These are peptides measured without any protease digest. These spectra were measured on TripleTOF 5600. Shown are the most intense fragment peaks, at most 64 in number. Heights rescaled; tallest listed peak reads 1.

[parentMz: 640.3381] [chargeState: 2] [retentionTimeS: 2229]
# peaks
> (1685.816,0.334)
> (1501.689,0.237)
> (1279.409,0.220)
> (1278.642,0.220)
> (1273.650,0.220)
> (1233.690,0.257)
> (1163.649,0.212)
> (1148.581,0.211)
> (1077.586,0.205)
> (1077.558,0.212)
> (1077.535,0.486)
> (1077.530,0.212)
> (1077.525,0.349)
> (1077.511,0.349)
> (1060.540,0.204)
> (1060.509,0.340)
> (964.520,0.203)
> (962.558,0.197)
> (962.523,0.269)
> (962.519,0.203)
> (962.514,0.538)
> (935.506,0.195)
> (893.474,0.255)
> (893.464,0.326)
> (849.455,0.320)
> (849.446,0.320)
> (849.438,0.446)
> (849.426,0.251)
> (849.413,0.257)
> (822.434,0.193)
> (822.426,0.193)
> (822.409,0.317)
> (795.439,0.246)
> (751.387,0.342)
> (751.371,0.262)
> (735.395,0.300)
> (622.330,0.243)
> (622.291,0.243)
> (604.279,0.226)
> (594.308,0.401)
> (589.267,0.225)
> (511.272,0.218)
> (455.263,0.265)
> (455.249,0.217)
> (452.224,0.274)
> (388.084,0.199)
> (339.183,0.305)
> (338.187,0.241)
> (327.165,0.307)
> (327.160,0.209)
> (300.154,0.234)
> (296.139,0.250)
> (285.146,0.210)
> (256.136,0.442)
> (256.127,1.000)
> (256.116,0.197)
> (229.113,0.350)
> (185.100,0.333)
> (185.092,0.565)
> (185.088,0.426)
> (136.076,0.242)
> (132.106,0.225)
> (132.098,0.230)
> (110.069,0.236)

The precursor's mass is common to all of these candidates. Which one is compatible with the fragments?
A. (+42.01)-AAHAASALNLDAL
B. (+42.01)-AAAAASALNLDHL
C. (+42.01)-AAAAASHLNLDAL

Option C, (+42.01)-AAAAASHLNLDAL.

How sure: confident
Assigned peaks: 132.098 = y1, 795.439 = y7, 185.092 = b2, 256.127 = b3, 327.165 = b4, 622.291 = b7, 735.395 = b8, 849.426 = b9, 962.514 = b10, 1077.530 = b11, 1148.581 = b12, 300.154 = y3-H2O, 935.506 = y9-H2O, 1077.558 = y11-H2O, 604.279 = b7-H2O, 1060.509 = b11-NH3, 594.308 = a7, 296.139 = int ASH, 338.187 = int SHL, 452.224 = int SHLN, 110.069 = H immonium